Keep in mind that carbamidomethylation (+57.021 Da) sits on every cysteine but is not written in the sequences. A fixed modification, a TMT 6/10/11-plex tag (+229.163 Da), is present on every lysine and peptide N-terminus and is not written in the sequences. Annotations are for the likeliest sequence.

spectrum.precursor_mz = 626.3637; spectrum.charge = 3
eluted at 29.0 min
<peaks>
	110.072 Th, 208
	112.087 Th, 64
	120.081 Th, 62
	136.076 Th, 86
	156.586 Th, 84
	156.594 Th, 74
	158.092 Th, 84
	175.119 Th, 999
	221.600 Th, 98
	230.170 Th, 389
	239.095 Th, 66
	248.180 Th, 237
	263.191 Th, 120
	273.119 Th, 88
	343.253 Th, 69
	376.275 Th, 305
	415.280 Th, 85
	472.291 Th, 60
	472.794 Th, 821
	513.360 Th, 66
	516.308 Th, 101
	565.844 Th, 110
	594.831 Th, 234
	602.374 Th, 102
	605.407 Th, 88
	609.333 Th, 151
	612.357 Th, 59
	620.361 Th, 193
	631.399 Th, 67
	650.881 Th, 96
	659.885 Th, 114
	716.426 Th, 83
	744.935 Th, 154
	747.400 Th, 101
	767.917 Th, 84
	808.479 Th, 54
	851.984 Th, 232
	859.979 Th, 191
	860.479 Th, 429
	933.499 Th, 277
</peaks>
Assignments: {"y1 +R": 175.119, "y7": 747.400, "y9 +SV": 933.499, "y12++ +KED": 767.917, "b1 +L": 343.253, "b3++ +KE": 415.280, "b4++ +D": 472.794, "b5++ +S": 516.308, "b6++ +V": 565.844, "b8++ +ST": 659.885, "b9++ +L": 716.426, "b10++ +G": 744.935, "b12++ +VN[Deamidated]": 851.984, "y1-NH3": 158.092, "y2-NH3": 273.119, "b8-H2O++": 650.881, "prec-H2O+++": 620.361, "imm R-NH3": 112.087, "cleaved tag": 230.170}
Matches:
  LKEDSVSTLGVN[Deamidated]R - 0.99
Modifications: deamidation on N12; Chemical formula: C75[13C]8H143N19[15N]2O27; Explained intensity: 59%; Cleavages seen: 9 of 12; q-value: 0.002; Protein: Beta sliding clamp (DQK91_03980, A0A6P1ZNG6); Position in protein: 259-271; Protein's organism: Oceanidesulfovibrio marinus

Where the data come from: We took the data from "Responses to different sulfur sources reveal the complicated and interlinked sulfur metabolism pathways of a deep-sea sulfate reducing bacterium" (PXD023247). The biological source of the sample is Oceanidesulfovibrio marinus. Sample conditions: run type: fraction series; strain: CS1; material: cells. The digest was prepared with trypsin. Spectra from Q Exactive Plus, fragmentation method HCD.